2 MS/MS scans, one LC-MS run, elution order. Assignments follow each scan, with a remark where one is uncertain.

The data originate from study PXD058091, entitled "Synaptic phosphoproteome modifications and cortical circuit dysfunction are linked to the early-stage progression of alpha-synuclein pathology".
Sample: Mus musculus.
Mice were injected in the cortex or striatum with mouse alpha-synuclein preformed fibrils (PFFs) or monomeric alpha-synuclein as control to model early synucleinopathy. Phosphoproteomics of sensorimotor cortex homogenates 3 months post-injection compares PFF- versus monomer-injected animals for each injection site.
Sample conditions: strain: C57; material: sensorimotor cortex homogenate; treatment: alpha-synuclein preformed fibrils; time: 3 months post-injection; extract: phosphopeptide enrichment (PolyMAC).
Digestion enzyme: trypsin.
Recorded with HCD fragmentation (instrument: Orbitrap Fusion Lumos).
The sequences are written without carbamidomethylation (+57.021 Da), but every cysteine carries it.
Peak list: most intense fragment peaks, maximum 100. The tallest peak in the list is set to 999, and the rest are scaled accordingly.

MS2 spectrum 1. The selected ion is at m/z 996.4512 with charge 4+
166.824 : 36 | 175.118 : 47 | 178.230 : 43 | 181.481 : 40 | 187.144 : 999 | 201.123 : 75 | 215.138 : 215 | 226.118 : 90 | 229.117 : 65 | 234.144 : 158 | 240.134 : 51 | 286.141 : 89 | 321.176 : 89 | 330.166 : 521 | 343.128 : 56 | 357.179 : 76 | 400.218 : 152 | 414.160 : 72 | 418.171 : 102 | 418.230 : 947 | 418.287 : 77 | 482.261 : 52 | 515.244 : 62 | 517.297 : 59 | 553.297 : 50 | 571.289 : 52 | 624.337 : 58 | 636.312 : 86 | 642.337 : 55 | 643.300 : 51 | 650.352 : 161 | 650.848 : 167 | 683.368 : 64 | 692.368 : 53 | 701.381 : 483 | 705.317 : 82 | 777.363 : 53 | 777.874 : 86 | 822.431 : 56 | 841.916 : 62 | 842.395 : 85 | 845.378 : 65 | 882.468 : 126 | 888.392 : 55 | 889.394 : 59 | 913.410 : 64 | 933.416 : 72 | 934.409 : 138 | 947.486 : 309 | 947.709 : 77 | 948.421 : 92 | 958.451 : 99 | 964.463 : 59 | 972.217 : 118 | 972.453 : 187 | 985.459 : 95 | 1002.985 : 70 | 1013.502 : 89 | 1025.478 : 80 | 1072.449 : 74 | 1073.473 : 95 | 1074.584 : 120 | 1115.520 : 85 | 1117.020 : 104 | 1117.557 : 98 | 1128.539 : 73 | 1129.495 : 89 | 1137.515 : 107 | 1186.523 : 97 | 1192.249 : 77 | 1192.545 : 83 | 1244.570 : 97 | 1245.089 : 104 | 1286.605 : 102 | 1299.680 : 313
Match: TIDLGAAAHYTGDKAS[Phospho]PDQNASTHT[Phospho]PQSSAKPSVPSSK
Probability correct: 35%
Competing matches: TIDLGAAAHYTGDKAS[Phospho]PDQNAS[Phospho]THTPQSSAKPSVPSSK [30%]; TIDLGAAAHYTGDKAS[Phospho]PDQNAST[Phospho]HTPQSSAKPSVPSSK [15%]
Peak identities (best match):
a2: 187.144
int. ID-CO: 201.123
b2: 215.138
int. PQ: 226.118
int. ID: 229.117
y2: 234.144
int. DLG: 286.141
y3: 321.176
b3: 330.166
int. DLGA: 357.179
y4-H2O: 400.218
y4: 418.230
b5-H2O: 482.261
y5: 517.297
b6-H2O: 553.297
b7-H2O: 624.337
b7: 642.337
y13(2+): 650.352
y13(2+) isotope: 650.848
y7-H2O: 683.368
y7: 701.381
b16-H3PO4(2+): 777.874
b10: 1013.502
y11: 1074.584
b13: 1286.605
y13: 1299.680

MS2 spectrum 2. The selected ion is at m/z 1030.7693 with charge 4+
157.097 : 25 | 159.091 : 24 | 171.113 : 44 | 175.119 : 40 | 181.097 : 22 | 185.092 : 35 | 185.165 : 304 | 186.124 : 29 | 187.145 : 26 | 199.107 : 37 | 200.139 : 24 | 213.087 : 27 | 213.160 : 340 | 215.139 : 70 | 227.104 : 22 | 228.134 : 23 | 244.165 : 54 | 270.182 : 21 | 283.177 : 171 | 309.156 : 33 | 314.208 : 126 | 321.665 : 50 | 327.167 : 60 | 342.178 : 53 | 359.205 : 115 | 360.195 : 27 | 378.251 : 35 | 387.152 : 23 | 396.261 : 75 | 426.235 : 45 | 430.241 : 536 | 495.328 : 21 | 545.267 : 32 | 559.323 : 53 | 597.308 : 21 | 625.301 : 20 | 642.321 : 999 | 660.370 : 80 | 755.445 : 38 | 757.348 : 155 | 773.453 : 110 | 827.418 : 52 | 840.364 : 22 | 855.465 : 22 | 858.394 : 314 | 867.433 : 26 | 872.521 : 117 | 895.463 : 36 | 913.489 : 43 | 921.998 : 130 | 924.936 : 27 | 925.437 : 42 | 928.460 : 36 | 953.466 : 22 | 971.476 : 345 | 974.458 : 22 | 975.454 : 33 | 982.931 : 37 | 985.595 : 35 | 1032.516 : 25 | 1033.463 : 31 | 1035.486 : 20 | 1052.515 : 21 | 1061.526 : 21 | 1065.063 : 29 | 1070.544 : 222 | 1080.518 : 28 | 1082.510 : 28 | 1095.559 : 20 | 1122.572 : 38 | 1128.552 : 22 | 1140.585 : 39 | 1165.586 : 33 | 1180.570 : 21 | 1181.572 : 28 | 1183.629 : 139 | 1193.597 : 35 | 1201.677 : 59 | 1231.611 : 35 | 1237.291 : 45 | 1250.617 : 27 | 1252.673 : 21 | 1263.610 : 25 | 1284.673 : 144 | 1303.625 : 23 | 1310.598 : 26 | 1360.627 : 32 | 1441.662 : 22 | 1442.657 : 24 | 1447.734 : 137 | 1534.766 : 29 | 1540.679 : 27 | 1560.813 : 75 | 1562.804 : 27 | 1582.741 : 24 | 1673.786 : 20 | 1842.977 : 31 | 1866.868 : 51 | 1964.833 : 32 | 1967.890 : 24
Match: VLTPTQVMNRPSSIS[Phospho]WDGLDPGKLYTLVLTDPDAPSR
Probability correct: 25%
Competing matches: VLTPTQVMNRPSS[Phospho]ISWDGLDPGKLYTLVLTDPDAPSR [25%]; VLTPTQVMNRPS[Phospho]SISWDGLDPGKLYTLVLTDPDAPSR [20%]; VLTPT[Phospho]QVMNRPSSISWDGLDPGKLYTLVLTDPDAPSR [15%]
Protein's organism: Mus musculus
Peak identities (best match):
int. PS-CO: 157.097
W immonium: 159.091
int. GL: 171.113
y1: 175.119
int. TP-H2O: 181.097
int. PS: 185.092
a2: 185.165
int. GK: 186.124
int. LT-CO: 187.145
int. TP: 199.107
int. QV-CO: 200.139
int. DP: 213.087
b2: 213.160
int. LT: 215.139
int. QV: 228.134
int. PGK: 283.177
int. PTQ-H2O: 309.156
b3: 314.208
y6(2+): 321.665
int. PTQ: 327.167
y3-NH3: 342.178
y3: 359.205
int. PGKL: 396.261
int. PTQV: 426.235
y4: 430.241
y5: 545.267
int. PGKLY: 559.323
y6-NH3: 625.301
y6: 642.321
int. PGKLYT: 660.370
y7: 757.348
y8: 858.394
y17-NH3(2+): 913.489
y17(2+): 921.998
y9-H2O: 953.466
y9: 971.476
y10: 1070.544
y11: 1183.629
b23-H3PO4(2+): 1231.611
y12: 1284.673
y13: 1447.734
y14: 1560.813
b15-H2O: 1673.786
y17: 1842.977